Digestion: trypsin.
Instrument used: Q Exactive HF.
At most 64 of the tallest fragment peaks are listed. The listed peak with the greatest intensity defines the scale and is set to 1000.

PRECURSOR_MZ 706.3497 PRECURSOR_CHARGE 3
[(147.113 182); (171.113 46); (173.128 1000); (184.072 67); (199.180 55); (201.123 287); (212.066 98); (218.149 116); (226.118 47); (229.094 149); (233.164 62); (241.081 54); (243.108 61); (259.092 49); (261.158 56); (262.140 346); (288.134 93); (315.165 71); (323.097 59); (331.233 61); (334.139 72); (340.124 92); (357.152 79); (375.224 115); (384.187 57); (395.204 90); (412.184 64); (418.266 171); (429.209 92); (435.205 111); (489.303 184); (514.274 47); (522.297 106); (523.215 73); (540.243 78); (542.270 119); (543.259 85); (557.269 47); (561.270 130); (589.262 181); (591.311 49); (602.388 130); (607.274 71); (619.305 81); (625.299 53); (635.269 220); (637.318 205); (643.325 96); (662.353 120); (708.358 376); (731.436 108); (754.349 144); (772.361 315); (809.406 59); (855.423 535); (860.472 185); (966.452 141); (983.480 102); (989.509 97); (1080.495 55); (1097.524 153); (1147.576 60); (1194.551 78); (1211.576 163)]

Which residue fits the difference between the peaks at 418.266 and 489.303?
Delta = 71.037; match: alanine (A) (residue mass 71.037).

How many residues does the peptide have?
20 residues in total.

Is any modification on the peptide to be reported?
Negative.

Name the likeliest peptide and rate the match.
TGVHFTEPTGTEEELASLAK
Chance of being right: 99%

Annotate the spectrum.
y1 147.113, y2-NH3 201.123, y2 218.149, y3 331.233, b4 395.204, y4 418.266, b8^2 435.205, y5 489.303, a5 514.274, b5 542.270, y6 602.388, b6 643.325, y7 731.436, b7-H2O 754.349, b7 772.361, y8 860.472, y9 989.509, y11 1147.576